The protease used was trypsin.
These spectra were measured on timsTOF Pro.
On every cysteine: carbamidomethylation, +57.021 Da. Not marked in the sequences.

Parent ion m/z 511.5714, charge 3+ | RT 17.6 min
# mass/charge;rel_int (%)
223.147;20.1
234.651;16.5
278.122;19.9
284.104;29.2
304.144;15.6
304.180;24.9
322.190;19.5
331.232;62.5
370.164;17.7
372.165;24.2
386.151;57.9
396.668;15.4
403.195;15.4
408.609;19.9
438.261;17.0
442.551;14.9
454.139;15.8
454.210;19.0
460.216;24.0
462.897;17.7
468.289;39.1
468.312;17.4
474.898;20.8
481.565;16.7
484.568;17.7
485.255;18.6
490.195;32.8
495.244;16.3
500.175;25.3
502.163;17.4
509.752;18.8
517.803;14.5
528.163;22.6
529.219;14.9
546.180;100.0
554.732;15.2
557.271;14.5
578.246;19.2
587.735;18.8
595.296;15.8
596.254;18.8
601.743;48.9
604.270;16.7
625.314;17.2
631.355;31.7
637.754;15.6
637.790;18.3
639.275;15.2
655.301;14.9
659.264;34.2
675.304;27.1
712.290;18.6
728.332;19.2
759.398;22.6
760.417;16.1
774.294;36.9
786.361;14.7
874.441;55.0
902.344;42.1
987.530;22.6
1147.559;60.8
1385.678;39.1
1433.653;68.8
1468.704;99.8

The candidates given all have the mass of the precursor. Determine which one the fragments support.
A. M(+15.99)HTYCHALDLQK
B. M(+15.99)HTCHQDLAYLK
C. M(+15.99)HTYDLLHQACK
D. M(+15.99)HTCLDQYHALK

The answer is D. Matched fragment ions of the b and y series: 3 for A, 5 for B, 3 for C and 14 for D.

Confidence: near certain
Peak labels:
234.651  y4++
322.190  HAL internal
331.232  y3
372.165  YHA internal
386.151  b3
468.289  y4
485.255  y8-H2O++
490.195  TCLD internal
528.163  b4-H2O
546.180  b4
601.743  b9++
631.355  y5
659.264  b5
774.294  b6
874.441  y7
902.344  b7
987.530  y8
1147.559  y9
1385.678  y11